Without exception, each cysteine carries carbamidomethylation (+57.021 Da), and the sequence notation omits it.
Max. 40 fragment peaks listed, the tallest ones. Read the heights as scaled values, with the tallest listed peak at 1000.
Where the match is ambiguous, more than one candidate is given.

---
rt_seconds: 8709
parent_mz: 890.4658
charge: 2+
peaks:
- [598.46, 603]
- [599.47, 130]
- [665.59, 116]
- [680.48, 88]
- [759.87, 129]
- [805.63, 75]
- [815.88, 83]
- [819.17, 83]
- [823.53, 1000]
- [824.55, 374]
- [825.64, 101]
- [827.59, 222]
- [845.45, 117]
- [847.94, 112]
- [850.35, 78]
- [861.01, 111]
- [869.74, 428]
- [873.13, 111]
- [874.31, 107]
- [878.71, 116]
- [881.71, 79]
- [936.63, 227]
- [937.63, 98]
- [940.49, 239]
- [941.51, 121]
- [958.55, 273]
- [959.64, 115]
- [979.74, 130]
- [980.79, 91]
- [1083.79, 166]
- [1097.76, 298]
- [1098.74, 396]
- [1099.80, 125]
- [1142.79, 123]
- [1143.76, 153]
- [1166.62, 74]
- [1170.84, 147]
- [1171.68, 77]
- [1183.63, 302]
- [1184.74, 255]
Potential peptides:
1) PLDGAALYTGSALEFVR	0.65
2) another sequence or form	0.35
Measured neutral mass: 1778.917 Da
Marked peaks:
ion	m/z
y8	878.71
p-H2O++	881.71
y9	979.74
y9 isotope	980.79
y10	1142.79

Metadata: This sample is of Sus scrofa domesticus origin. The sample: material: decellularized breast fatty tissue extracellular matrix. Enzymatic digestion was performed using trypsin. These spectra were measured on LTQ Orbitrap Elite. Fragment tolerance: 0.5 m/z.